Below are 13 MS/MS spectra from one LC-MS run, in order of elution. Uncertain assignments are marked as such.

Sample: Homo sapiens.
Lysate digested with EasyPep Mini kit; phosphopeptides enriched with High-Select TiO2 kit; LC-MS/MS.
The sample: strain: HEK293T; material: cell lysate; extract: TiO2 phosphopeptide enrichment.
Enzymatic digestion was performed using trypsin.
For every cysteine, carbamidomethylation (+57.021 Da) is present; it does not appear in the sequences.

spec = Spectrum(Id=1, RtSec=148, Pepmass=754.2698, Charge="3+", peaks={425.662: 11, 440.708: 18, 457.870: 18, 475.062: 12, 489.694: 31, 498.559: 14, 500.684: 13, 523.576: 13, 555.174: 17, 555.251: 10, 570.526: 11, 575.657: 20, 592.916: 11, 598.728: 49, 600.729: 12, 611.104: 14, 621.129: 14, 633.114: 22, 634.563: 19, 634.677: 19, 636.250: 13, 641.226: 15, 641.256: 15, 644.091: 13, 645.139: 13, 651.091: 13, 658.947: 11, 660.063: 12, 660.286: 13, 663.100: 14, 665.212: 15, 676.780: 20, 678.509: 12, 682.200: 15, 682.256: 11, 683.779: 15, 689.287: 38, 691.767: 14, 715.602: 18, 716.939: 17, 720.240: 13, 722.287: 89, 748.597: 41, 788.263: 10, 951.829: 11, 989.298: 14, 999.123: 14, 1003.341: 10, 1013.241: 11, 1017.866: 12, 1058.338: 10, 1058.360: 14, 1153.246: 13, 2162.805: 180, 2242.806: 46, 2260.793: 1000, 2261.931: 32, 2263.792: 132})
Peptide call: KDDS[+79.9663]HSAEDS[+79.9663]EDEKEDHK
How sure: speculative
Other possibilities: KDDSHS[+79.9663]AEDS[+79.9663]EDEKEDHK - speculative
Too few site-determining ions to place the modification firmly.
Precursor neutral mass: 2259.788 Da
Fragment annotation, taking the likeliest candidate: 2260.793 parent, 598.728 y9++, 748.597 parent-NH3+++, 989.298 b16++, 1017.866 y17-H3PO4++, 951.829 y15++, 1058.338 y17-NH3++

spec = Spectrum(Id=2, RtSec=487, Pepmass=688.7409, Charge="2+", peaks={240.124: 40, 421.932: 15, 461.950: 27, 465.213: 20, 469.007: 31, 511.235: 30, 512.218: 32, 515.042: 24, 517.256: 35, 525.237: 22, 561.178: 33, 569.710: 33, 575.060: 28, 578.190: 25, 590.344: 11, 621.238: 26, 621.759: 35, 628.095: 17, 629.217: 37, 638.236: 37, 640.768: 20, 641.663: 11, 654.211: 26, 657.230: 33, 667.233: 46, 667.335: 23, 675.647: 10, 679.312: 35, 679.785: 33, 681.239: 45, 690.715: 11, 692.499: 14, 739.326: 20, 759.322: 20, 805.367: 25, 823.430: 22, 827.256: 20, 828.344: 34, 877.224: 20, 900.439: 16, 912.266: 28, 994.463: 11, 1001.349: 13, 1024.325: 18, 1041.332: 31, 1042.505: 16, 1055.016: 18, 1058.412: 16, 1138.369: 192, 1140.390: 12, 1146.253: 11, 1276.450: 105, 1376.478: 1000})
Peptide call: THPESCSY[+79.9663]CR
How sure: good
Elemental formula: C51H78N17O22PS2
Precursor mass error: -1.0 ppm
Intensity explained: 55%
Backbone bonds with an ion: 4 of 9
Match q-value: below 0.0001
Precursor neutral mass: 1375.467 Da
Order not shown by the fragments: T1-H2, S5-S7, Y8-R10
Fragment annotation: 1376.478 parent, 1138.369 y8, 629.217 y9-H2O++, 561.178 y8-NH3++, 1041.332 y7, 912.266 y6, 578.190 y3, 465.213 b4, 1024.325 b8-H2O

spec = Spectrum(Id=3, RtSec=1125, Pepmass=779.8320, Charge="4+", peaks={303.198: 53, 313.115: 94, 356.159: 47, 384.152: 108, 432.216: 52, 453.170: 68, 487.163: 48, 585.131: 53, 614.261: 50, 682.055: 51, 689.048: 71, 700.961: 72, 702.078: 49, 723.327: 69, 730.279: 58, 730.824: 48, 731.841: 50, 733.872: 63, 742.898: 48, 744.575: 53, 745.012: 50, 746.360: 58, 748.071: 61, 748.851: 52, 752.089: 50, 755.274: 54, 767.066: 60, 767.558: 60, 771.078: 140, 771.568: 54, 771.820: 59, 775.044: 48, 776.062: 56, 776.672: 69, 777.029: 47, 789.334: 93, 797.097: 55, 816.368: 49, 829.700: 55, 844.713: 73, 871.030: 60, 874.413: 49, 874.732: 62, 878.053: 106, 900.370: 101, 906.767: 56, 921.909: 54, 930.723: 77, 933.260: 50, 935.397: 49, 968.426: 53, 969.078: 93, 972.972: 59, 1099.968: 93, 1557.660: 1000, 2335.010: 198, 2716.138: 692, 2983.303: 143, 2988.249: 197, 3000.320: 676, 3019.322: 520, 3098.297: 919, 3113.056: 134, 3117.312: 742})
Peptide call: QSNASSDVEVEEKETSVSKEDT[+79.9663]DHEEK
How sure: speculative
Other possibilities: QSNASSDVEVEEKETSVS[+79.9663]KEDTDHEEK - speculative; QSNASSDVEVEEKETS[+79.9663]VSKEDTDHEEK - speculative; QSNASSDVEVEEKET[+79.9663]SVSKEDTDHEEK - speculative
Too few site-determining ions to place the modification firmly.
Precursor neutral mass: 3115.299 Da
Fragment annotation, taking the likeliest candidate: 2716.138 y23, 2988.249 y26, 384.152 b4-NH3, 900.370 b9-H2O, 313.115 b3-NH3, 1099.968 y18++, 789.334 b8, 776.672 y19+++

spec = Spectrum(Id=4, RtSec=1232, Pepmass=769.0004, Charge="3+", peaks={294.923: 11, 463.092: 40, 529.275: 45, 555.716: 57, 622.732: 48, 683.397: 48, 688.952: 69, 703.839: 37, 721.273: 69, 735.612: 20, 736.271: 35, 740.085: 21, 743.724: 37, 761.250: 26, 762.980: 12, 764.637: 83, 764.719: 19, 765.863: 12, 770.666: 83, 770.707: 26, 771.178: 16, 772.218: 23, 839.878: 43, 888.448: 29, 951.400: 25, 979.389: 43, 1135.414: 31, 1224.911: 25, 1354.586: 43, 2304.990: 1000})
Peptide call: S[+79.9663]RSGSSQELDVKPSAS[+79.9663]PQER
How sure: speculative
Other possibilities: SRS[+79.9663]GSSQELDVKPSAS[+79.9663]PQER - speculative; SRSGS[+79.9663]SQELDVKPSAS[+79.9663]PQER - speculative; SRSGSS[+79.9663]QELDVKPSAS[+79.9663]PQER - speculative
Too few site-determining ions to place the modification firmly.
Precursor neutral mass: 2303.979 Da
Fragment annotation, taking the likeliest candidate: 2304.990 parent, 555.716 b10-NH3++, 529.275 y4, 1354.586 b12, 839.878 b16-H3PO4++, 703.839 y12++, 951.400 y8

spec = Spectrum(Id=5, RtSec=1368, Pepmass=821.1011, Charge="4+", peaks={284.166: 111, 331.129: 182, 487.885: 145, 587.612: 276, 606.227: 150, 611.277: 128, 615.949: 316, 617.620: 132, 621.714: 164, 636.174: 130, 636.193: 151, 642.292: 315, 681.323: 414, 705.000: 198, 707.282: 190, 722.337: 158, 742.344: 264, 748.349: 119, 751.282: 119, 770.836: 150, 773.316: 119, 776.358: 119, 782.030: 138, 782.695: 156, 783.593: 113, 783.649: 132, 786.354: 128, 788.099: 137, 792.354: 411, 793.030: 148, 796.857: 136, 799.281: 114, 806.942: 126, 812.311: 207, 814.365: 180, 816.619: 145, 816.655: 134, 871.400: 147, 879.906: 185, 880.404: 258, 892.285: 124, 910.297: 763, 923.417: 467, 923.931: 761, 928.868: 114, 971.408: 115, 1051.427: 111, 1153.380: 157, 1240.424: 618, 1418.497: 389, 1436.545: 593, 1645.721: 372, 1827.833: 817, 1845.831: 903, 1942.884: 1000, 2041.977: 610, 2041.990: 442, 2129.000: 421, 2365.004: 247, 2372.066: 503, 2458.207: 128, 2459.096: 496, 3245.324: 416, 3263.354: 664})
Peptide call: SPSPSSPAAVNHHSSSDISPVSNESTS[+79.9663]SS[+79.9663]PGK
How sure: speculative
Other possibilities: SPSPSSPAAVNHHSSSDISPVSNESTSS[+79.9663]S[+79.9663]PGK - speculative; SPSPSSPAAVNHHSSSDISPVSNES[+79.9663]TSSS[+79.9663]PGK - speculative; SPSPSSPAAVNHHSSSDISPVSNEST[+79.9663]SSS[+79.9663]PGK - speculative
Too few site-determining ions to place the modification firmly.
Precursor neutral mass: 3280.375 Da
Fragment annotation, taking the likeliest candidate: 1942.884 b20, 1845.831 b19, 1827.833 b19-H2O, 910.297 y8, 1240.424 y11, 2041.977 b21, 1436.545 y13, 2372.066 b24, 2459.096 b25, 923.417 b19++, 2129.000 b22, 681.323 b21+++, 1645.721 b17, 615.949 b19+++, 880.404 b18++ 13C, 812.311 y8-H3PO4, 879.906 b18++, 814.365 b17-H2O++, 722.337 b15++, 1153.380 y10, 871.400 b18-NH3++, 892.285 y8-H2O, 748.349 b23+++, 284.166 y3-NH3

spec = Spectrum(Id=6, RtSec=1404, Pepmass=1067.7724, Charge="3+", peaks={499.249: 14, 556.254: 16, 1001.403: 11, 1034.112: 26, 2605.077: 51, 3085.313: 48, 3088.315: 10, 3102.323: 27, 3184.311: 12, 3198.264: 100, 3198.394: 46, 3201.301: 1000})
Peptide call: SLAASS[+79.9663]PPPCSQPSQCPEEKPQESS[+79.9663]PMK
How sure: speculative
Other possibilities: S[+79.9663]LAASSPPPCSQPSQCPEEKPQESS[+79.9663]PMK - speculative; SLAAS[+79.9663]SPPPCSQPSQCPEEKPQESS[+79.9663]PMK - speculative; SLAASS[+79.9663]PPPCSQPSQCPEEKPQES[+79.9663]SPMK - speculative
Too few site-determining ions to place the modification firmly.
Precursor neutral mass: 3200.295 Da
Fragment annotation, taking the likeliest candidate: 3201.301 parent, 2605.077 y22, 556.254 y9++, 499.249 b6-H3PO4

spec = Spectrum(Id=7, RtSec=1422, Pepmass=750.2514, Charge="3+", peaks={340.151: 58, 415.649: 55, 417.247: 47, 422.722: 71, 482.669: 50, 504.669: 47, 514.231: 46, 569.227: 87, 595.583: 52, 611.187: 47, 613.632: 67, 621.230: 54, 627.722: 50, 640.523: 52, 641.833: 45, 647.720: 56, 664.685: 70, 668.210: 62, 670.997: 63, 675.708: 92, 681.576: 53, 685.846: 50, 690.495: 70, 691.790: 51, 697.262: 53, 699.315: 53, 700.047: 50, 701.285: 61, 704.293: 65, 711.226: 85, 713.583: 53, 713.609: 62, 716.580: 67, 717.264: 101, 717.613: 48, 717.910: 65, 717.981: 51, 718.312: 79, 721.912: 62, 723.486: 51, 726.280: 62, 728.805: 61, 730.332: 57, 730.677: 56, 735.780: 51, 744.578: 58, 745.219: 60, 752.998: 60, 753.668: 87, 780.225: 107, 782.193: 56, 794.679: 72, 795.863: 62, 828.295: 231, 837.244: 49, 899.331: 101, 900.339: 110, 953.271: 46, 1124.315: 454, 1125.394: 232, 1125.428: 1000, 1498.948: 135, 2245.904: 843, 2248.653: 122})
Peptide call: HSCS[+79.9663]PMGDGDPEAMEES[+79.9663]PR
How sure: fair
Other possibilities: HS[+79.9663]CSPMGDGDPEAMEES[+79.9663]PR - speculative
Too few site-determining ions to place the modification firmly.
Precursor neutral mass: 2247.732 Da
Fragment annotation, taking the likeliest candidate: 1125.428 y9, 1124.315 b10, 828.295 y6, 900.339 y7 13C, 780.225 b6, 899.331 y7, 675.708 b12++, 711.226 b13++, 744.578 parent-NH3+++, 697.262 y5, 837.244 b7, 611.187 b11++, 514.231 y9-H3PO4++

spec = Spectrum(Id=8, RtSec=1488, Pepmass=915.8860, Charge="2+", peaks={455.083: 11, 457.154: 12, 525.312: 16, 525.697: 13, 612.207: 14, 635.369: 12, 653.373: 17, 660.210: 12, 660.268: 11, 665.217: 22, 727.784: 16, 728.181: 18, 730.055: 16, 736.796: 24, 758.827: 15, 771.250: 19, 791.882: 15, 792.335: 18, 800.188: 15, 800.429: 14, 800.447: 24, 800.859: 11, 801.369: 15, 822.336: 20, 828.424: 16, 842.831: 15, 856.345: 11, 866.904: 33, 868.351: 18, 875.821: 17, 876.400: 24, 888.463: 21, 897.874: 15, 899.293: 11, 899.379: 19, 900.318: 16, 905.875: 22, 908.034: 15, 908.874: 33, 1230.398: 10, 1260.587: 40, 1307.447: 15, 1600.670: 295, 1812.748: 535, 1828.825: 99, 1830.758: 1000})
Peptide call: ETPY[+79.9663]SEEDFQHLQK
How sure: good
Elemental formula: C77H112N19O31P
Precursor mass error: +3.6 ppm
Intensity explained: 53%
Backbone bonds with an ion: 6 of 13
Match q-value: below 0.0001
Precursor neutral mass: 1829.757 Da
Order not shown by the fragments: E1-T2, P3-Y4, S5-D8, H11-Q13
Fragment annotation: 1830.758 parent, 1600.670 y12, 1260.587 y10, 800.447 y6, 653.373 y5, 525.312 y4, 842.831 b13++

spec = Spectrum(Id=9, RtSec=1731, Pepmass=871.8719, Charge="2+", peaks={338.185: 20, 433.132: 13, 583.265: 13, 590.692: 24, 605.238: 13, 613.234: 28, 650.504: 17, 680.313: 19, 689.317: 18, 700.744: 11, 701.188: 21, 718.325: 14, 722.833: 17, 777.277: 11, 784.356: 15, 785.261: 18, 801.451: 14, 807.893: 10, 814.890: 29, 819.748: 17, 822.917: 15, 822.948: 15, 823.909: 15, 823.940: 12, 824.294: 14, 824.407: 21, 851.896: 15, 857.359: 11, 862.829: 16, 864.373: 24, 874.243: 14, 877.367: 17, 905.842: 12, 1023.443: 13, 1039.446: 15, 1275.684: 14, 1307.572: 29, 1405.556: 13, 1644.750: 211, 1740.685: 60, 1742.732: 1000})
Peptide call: IHSDCAANQQVT[+79.9663]YR
How sure: speculative
Other possibilities: IHSDCAANQQVTY[+79.9663]R - speculative
Too few site-determining ions to place the modification firmly.
Precursor neutral mass: 1741.729 Da
Fragment annotation, taking the likeliest candidate: 1742.732 parent, 1307.572 b12-H3PO4, 613.234 b5, 338.185 b3, 1405.556 b12, 857.359 y6-NH3

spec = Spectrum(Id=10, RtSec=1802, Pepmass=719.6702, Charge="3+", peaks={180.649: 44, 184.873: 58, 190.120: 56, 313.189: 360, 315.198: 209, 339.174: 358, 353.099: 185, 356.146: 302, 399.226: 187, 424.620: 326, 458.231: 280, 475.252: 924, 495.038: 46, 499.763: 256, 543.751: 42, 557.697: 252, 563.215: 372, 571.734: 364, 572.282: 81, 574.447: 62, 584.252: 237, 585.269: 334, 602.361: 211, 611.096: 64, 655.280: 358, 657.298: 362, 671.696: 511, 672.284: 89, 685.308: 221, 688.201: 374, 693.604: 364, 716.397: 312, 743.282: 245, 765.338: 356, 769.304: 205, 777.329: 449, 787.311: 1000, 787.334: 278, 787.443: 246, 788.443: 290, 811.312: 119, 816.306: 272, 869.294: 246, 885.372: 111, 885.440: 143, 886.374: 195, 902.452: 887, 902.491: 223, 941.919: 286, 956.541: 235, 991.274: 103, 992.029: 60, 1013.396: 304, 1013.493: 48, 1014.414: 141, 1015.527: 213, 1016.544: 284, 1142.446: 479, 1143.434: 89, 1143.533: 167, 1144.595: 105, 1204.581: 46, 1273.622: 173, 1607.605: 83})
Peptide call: ARQY[+79.9663]TSPEEIDAQLQAEK
How sure: good
Elemental formula: C88H142N25O36P
Precursor mass error: +4.7 ppm
Intensity explained: 46%
Backbone bonds with an ion: 8 of 17
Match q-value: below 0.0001
Precursor neutral mass: 2155.989 Da
Order not shown by the fragments: A1-S6, Q13-L14, Q15-K18
Fragment annotation: 787.311 b6, 475.252 y4, 902.452 y8, 1142.446 b9, 563.215 b9-NH3++, 571.734 b9++, 313.189 internal AQL, 339.174 b3-NH3, 716.397 y6, 1013.396 b8, 356.146 internal PEE, 458.231 y4-NH3, 499.763 y9-NH3++, 787.443 y7, 584.252 internal PEEID, 1015.527 y9, 769.304 b6-H2O, 1273.622 y11, 885.440 y8-NH3, 1144.595 y10

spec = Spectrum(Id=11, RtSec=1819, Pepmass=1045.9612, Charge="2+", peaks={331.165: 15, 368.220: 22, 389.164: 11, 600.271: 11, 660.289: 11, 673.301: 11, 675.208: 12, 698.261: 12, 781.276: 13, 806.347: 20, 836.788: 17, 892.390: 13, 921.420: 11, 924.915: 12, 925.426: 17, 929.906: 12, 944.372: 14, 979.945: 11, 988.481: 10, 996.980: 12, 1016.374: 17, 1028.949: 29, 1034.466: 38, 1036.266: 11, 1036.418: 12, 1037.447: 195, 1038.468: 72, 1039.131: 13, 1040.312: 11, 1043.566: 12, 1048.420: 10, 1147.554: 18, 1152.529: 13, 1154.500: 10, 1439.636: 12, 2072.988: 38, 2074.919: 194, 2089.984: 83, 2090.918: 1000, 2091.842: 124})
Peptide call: QDTKY[+79.9663]DLILDEQAEDSK
How sure: tentative
Other possibilities: QDT[+79.9663]KYDLILDEQAEDSK - speculative
Too few site-determining ions to place the modification firmly.
Precursor neutral mass: 2089.908 Da
Fragment annotation, taking the likeliest candidate: 2090.918 parent, 1037.447 parent-NH3++, 1034.466 y9, 806.347 y7, 1147.554 y10, 331.165 y3-H2O, 944.372 b7, 1152.529 b9-H2O, 996.980 parent-H3PO4++, 698.261 b5-H2O, 660.289 y6-NH3

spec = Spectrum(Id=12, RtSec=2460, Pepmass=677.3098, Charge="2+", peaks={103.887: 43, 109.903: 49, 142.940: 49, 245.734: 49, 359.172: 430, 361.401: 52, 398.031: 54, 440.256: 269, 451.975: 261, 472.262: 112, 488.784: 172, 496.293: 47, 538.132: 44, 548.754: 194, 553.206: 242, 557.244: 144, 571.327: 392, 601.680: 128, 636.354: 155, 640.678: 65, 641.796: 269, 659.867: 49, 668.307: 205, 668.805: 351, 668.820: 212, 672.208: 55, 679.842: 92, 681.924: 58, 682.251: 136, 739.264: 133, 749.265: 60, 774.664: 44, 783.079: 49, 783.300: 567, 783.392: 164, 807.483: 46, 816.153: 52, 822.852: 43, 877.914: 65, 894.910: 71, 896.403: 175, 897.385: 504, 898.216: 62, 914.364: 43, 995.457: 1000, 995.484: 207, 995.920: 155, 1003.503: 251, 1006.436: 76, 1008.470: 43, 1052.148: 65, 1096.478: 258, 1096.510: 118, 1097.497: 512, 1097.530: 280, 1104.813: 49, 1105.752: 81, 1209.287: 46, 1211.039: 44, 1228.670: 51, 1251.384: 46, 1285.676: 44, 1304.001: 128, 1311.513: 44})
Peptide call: AWTVLTEY[+79.9663]YK
How sure: tentative
Other possibilities: AWTVLTEYY[+79.9663]K - tentative
Too few site-determining ions to place the modification firmly.
Precursor neutral mass: 1352.605 Da
Fragment annotation, taking the likeliest candidate: 995.457 y7, 783.300 y5, 359.172 b3, 571.327 b5, 668.805 parent-NH3++, 641.796 y9++, 553.206 y3, 668.307 parent-H2O++, 548.754 y8++, 682.251 y4, 1096.510 y8

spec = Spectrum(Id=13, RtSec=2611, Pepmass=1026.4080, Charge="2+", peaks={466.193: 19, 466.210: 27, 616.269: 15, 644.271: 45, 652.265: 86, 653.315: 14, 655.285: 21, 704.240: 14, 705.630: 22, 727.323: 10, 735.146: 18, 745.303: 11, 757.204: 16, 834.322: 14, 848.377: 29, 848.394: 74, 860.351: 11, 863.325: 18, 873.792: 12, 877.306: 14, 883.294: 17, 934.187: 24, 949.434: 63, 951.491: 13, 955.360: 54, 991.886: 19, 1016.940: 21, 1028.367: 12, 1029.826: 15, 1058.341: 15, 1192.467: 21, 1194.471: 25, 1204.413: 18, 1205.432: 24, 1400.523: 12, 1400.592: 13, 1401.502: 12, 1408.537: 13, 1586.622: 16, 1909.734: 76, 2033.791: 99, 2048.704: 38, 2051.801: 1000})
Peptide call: AAWGEETDY[+79.9663]TPVWCMR
How sure: firm
Elemental formula: C87H123N22O30PS2
Precursor mass error: +2.9 ppm
Intensity explained: 73%
Backbone bonds with an ion: 8 of 15
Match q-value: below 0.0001
Precursor neutral mass: 2050.801 Da
Order not shown by the fragments: W3-E6, P11-V12, C14-R16
Fragment annotation: 2051.801 parent, 652.265 y4, 1909.734 y14, 848.394 y6, 949.434 y7, 955.360 y14++, 644.271 b6, 1192.467 y8, 466.193 y3, 1204.413 b10, 1586.622 b13, 616.269 a6, 1408.537 y10, 1400.523 b12, 860.351 b8, 745.303 b7